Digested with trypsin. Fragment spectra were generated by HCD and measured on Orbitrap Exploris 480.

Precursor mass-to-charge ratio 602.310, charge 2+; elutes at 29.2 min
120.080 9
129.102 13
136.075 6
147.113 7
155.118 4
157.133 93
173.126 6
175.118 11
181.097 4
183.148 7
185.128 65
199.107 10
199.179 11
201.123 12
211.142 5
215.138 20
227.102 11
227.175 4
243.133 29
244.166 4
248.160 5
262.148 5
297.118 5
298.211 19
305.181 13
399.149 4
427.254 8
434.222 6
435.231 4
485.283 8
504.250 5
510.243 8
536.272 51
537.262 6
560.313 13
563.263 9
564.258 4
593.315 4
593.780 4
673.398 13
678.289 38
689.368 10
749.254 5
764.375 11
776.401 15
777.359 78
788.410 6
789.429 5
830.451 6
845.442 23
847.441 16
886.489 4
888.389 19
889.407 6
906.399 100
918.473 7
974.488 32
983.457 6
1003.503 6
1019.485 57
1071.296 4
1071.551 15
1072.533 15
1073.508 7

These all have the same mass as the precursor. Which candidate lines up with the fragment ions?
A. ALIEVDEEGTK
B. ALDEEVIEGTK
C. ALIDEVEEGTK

A
Counting the matched b and y ions gives 13 for A, 7 for B and 10 for C.

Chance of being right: 0.99
Fragment annotation: 129.10 -> y1-H2O, 147.11 -> y1, 157.13 -> a2, 185.13 -> b2, 199.18 -> internal-LI-CO, 215.14 -> internal-IE-CO, 227.18 -> internal-LI, 243.13 -> internal-IE, 248.16 -> y2, 298.21 -> b3, 305.18 -> y3, 427.25 -> b4, 434.22 -> y4, 510.24 -> y9++, 563.26 -> y5, 678.29 -> y6, 777.36 -> y7, 888.39 -> y8-H2O, 906.40 -> y8, 1019.49 -> y9